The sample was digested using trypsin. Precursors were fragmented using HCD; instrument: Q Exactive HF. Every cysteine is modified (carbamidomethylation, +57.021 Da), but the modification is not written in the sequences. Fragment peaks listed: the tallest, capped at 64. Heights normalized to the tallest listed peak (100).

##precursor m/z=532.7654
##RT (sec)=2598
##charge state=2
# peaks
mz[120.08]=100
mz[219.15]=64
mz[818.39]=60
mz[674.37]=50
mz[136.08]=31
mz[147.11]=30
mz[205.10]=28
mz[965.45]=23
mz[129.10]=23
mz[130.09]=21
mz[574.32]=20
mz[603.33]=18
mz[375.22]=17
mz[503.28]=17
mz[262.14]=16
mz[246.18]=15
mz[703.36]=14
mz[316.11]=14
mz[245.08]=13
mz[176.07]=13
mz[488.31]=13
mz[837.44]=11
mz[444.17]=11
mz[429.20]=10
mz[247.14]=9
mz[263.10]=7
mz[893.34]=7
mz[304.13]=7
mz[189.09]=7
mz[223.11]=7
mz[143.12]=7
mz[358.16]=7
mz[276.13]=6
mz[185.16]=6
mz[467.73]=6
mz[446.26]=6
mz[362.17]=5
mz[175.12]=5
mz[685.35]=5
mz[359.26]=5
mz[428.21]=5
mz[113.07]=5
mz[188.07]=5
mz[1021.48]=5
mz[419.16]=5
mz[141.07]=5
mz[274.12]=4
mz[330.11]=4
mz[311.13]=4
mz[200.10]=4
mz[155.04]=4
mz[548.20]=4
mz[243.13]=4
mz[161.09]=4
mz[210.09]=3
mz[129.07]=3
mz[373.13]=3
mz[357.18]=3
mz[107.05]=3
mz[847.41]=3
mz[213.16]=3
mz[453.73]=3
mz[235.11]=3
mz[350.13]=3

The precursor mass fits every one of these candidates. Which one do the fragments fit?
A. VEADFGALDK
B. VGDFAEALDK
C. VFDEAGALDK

C, sequence VFDEAGALDK. Match counts for b and y ions: 6 for A, 5 for B and 11 for C.

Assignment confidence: 99%
Interpreted peaks:
immonium F: 120.08
int(AG): 129.07
y1-18: 129.10
y1-17: 130.09
y1: 147.11
int(AGA): 200.10
a2: 219.15
int(FD-28): 235.11
int(DE): 245.08
b2: 247.14
y2: 262.14
int(FD): 263.10
int(DEA): 316.11
int(GALD): 357.18
b3: 362.17
int(DEAG): 373.13
y3: 375.22
y4: 446.26
y5: 503.28
y6: 574.32
y7-18: 685.35
y7: 703.36
y8: 818.39
y9: 965.45